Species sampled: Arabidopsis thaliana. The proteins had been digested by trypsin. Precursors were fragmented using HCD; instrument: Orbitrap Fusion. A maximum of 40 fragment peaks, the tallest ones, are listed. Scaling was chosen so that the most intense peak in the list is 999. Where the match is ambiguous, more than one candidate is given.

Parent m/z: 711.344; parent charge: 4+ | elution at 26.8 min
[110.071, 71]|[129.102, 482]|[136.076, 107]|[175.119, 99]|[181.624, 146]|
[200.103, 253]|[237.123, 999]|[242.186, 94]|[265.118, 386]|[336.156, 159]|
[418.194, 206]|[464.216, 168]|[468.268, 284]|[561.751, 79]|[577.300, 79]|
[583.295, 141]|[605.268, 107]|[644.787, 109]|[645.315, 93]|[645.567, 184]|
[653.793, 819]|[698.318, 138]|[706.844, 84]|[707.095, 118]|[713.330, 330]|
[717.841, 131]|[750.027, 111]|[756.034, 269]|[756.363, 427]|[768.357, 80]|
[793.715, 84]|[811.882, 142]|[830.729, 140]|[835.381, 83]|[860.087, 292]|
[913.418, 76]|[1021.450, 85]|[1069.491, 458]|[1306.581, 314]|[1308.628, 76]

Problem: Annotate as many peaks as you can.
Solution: {"Imm-H": 110.071, "Imm-Y": 136.076, "y1": 175.119, "internal AQ": 200.103, "a2": 237.123, "internal IK": 242.186, "b2": 265.118, "b3": 336.156, "y7^2": 418.194, "b4": 464.216, "y4": 468.268, "y10^2": 561.751, "b5": 577.300, "y5": 583.295, "y11^2": 605.268, "y12-H2O^2": 644.787, "b12-H2O^2": 645.315, "y12^2": 653.793, "y6": 698.318, "parent-H2O^4": 706.844, "parent-NH3^4": 707.095, "y20^3": 713.330, "y13^2": 717.841, "y21^3": 756.034, "y21^3+i": 756.363, "y14^2": 768.357, "y22^3": 793.715, "y15^2": 811.882, "y7": 835.381, "y24^3": 860.087, "y9": 1021.450, "y20^2": 1069.491, "y12": 1306.581}

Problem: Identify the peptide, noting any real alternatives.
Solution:
- TYAQIKPSETTSTKPSTGEHDDGHVR (confidence 99%)

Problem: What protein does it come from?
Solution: AT5G66420 protein (At5g66420, Q9FJZ7), residues 433 to 458; the same sequence is also encoded elsewhere (other genes: 3).

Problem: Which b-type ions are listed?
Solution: b2, b3, b4 and b5.